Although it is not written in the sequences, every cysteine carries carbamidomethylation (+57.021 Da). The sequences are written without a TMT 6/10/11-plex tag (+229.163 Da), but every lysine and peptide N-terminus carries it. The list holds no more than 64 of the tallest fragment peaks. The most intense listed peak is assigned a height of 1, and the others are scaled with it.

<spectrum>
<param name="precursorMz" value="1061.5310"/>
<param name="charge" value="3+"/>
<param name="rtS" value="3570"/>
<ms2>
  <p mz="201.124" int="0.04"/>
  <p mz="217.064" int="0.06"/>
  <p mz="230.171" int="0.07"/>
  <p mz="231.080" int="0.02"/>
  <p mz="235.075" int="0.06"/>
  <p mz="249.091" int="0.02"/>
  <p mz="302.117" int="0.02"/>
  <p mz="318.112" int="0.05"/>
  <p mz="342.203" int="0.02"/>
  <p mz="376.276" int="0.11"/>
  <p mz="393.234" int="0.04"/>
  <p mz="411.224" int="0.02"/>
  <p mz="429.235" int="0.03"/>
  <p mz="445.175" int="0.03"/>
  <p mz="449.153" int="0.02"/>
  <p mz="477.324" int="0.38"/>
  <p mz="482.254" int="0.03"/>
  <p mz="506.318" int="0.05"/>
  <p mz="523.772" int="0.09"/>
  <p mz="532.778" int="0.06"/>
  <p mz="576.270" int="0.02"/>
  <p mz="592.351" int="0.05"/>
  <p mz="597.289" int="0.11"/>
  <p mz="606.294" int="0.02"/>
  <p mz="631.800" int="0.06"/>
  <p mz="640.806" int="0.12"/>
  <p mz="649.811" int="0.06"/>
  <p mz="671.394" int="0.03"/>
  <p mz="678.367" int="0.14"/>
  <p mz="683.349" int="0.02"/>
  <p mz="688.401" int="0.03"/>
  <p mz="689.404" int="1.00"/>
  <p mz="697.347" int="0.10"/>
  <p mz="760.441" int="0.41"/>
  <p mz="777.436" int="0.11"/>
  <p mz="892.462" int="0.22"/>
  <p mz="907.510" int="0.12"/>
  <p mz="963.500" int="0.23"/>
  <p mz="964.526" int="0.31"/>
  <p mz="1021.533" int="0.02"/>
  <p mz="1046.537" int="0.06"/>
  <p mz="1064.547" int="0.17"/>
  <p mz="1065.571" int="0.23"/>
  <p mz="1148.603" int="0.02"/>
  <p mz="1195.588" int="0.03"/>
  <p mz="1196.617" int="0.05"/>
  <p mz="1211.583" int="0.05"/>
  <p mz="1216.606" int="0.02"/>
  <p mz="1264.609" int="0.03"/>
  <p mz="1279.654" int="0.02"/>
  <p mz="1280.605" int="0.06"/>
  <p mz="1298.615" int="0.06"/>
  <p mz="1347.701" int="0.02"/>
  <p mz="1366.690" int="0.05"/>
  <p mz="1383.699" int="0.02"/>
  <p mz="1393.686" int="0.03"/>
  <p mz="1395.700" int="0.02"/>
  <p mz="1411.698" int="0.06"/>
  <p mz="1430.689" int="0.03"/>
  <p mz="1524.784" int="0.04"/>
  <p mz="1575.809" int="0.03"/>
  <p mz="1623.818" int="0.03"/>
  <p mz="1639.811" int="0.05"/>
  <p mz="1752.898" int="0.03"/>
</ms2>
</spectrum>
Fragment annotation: 689.404: y4, 760.441: y5, 477.324: y2, 964.526: y7, 963.500: b7, 1065.571: y8, 892.462: b6, 1064.547: b8, 678.367: b4, 907.510: y6, 376.276: y1, 777.436: b5, 230.171: intact tag, 1046.537: b8-H2O, 1280.605: b10-H2O, 235.075: internal M(+15.99)S, 217.064: internal M(+15.99)S-H2O, 1298.615: b10, 1411.698: b11, 1639.811: b13, 1211.583: b9, 1196.617: y9, 592.351: y3, 1366.690: y11-CH4SO, 506.318: b2, 1524.784: b12, 201.124: internal SI, 393.234: b1, 1575.809: b13-CH4SO, 1430.689: y11, 429.235: internal SILD, 1393.686: b11-H2O, 671.394: y4-H2O, 1752.898: b14, 249.091: internal TM(+15.99), 231.080: internal TM(+15.99)-H2O, 1383.699: a11, 1279.654: y10-CH4SO, 342.203: internal ILD, 1347.701: b11-CH4SO
Sequence: YLGDVDATM(+15.99)SILDISM(+15.99)MTGFAPDTK [90%]; else YLGDVDATM(+15.99)SILDISMM(+15.99)TGFAPDTK [5%]
These differ only in where the modification sits.
Molecular formula: C133[13C]8H226N28[15N]2O46S3 | Calculated mass: 3181.5639 Da | Error: +2.3 ppm | Bonds covered: 22 of 24 | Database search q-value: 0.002 | Protein match: Complement C3 (C3, P01027) | Location: 1392-1416 | Protein's organism: Mus musculus | Measured neutral mass: 3181.571 Da | Order taken from the database: G3-D4, S15-M16

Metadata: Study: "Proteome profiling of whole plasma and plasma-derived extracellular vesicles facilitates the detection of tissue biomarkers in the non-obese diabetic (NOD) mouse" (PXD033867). The sample analysed here came from Mus musculus. Plasma from pre-diabetic NOD mice (a type 1 diabetes model) was profiled as whole depleted plasma and as plasma-derived extracellular vesicle fractions. The aim was to test whether parallel analysis increases proteome depth and helps find tissue-enriched proteins. Recorded for this sample: strain: NOD; fraction: HiRIEF fraction 02. Proteins were subjected to digestion with trypsin. MS2 spectra: HCD, acquired on Q Exactive HF.